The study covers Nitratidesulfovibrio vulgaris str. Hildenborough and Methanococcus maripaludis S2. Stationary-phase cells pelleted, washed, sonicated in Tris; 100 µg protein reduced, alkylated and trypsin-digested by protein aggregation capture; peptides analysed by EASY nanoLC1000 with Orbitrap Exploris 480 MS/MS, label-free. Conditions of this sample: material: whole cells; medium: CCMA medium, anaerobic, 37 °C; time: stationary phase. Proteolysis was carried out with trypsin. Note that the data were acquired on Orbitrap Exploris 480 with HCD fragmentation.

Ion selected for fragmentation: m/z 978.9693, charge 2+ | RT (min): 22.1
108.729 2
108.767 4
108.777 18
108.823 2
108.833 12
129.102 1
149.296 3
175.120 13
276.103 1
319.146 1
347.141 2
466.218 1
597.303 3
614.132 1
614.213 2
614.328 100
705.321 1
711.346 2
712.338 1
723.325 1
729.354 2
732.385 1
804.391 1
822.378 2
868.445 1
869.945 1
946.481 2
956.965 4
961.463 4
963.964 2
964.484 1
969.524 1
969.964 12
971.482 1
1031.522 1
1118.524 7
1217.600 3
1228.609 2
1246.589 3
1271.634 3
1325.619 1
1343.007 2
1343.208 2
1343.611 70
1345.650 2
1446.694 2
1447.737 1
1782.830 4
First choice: MSGAFTQVSYRDPNVER, 99%
Chemical formula: C83H129N25O28S
Monoisotopic mass: 1955.9160 Da
Precursor mass error: +4.1 ppm
Explained intensity: 75%
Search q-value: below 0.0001
From protein: Peptidase, M16 family (DVU_0941, Q72DI8)
Organism: Nitratidesulfovibrio vulgaris
Neutral mass: 1955.924 Da
Order not shown by the fragments: M1-S2, F5-Q7, S9-R11, P13-E16
Interpreted peaks: 175.120 [y1+]; 276.103 [b3+]; 319.146 [a4+]; 347.141 [b4+]; 597.303 [y5-NH3+]; 614.328 [y5+]; 711.346 [y6-H2O+]; 712.338 [y6-NH3+]; 723.325 [b7+]; 729.354 [y6+]; 822.378 [b8+]; 868.445 [y7-NH3+]; 869.945 [y15++]; 969.964 [p-H2O++]; 1118.524 [y9-NH3+]; 1217.600 [y10-NH3+]; 1325.619 [b12-H2O+]; 1343.611 [b12+]; 1345.650 [y11-NH3+]; 1446.694 [y12-NH3+]; 1782.830 [b16+]